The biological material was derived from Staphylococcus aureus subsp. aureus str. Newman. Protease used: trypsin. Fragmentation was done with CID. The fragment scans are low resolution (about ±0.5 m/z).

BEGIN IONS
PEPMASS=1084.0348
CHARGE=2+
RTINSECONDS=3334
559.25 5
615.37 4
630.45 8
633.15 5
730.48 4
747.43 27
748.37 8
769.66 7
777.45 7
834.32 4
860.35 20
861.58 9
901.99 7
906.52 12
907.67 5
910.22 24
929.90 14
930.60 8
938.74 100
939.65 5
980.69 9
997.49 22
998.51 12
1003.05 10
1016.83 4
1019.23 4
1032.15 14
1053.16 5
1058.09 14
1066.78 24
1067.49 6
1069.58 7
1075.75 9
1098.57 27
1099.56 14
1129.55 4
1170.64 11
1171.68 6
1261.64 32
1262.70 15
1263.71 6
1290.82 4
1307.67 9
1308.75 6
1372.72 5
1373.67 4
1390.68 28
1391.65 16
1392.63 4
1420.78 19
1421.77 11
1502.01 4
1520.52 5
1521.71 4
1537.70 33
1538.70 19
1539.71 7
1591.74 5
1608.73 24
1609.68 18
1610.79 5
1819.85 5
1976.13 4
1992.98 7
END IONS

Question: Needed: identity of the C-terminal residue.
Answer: Residue: arginine (R).

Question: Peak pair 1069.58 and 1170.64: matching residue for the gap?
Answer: It works out to 101.06, which fits threonine (T) (residue mass 101.05).

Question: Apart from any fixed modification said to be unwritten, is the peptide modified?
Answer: No, none to report.

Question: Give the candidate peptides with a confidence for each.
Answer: YKGPIAFEYTHINNNTER, 99%

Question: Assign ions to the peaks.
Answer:
| m/z | ion |
|---|---|
| 747.43 | y6 |
| 860.35 | y7 |
| 997.49 | y8 |
| 1098.57 | y9 |
| 1261.64 | y10 |
| 1390.68 | y11 |
| 1537.70 | y12 |
| 1608.73 | y13 |
| 910.22 | y15++ |
| 938.74 | y16++ |
| 559.25 | b5 |
| 630.45 | b6 |
| 777.45 | b7 |
| 906.52 | b8 |
| 1069.58 | b9 |
| 1170.64 | b10 |
| 1307.67 | b11 |
| 1420.78 | b12 |
| 1992.98 | b17 |
| 615.37 | y5-H2O |
| 730.48 | y6-NH3 |
| 1372.72 | y11-H2O |
| 1591.74 | y13-NH3 |
| 748.37 | y6 isotope |
| 907.67 | b8 isotope |
| 998.51 | y8 isotope |
| 1099.56 | y9 isotope |
| 1171.68 | b10 isotope |
| 1262.70 | y10 isotope |
| 1308.75 | b11 isotope |
| 1391.65 | y11 isotope |
| 1421.77 | b12 isotope |
| 1538.70 | y12 isotope |
| 1609.68 | y13 isotope |

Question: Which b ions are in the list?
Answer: b5, b6, b7, b8, b9, b10, b11, b12 and b17.

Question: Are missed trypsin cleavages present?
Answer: The peptide has 1, after K2.